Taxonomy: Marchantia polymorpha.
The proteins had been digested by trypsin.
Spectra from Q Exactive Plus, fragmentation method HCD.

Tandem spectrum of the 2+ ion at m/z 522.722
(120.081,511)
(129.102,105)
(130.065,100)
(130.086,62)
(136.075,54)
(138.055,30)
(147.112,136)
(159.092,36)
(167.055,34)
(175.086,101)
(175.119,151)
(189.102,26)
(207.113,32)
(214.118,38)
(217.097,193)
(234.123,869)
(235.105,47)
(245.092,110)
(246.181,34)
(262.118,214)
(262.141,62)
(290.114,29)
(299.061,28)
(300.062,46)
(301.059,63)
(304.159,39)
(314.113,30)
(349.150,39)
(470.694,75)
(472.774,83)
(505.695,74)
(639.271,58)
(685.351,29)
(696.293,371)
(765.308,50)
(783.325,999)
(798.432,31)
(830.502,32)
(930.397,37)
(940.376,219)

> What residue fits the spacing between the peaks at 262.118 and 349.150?
The difference is 87.032, which corresponds to serine (S), residue mass 87.032.

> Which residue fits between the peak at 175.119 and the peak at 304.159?
Measured gap 129.040 versus residue mass 129.043: a match to glutamate (E).

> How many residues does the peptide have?
It has 9 residues.

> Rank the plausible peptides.
NFSGDGYER
Conf.: 99%

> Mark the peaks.
y7	783.325
a2	234.123
imm F	120.081
y6	696.293
b2	262.118
int FS-H2O	217.097
y1	175.119
b2-NH3	245.092
y5	639.271
imm Y	136.075
y7-H2O	765.308
int FS	235.105
y2	304.159
b3	349.150
y8	930.397
int FS-CO	207.113

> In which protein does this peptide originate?
Thioredoxin domain-containing protein (AXG93_3218s1080, A0A176WJR9), residues 771 to 779 (other genes whose proteins hold it: 1).

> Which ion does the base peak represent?
m/z 783.325: y7, the last 7 residues (SGDGYER), charge 1+.

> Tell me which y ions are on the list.
y1, y2, y5, y6, y7 and y8.

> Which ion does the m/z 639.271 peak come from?
Identity of m/z 639.271: y5 - the last 5 residues (DGYER), charge 1+.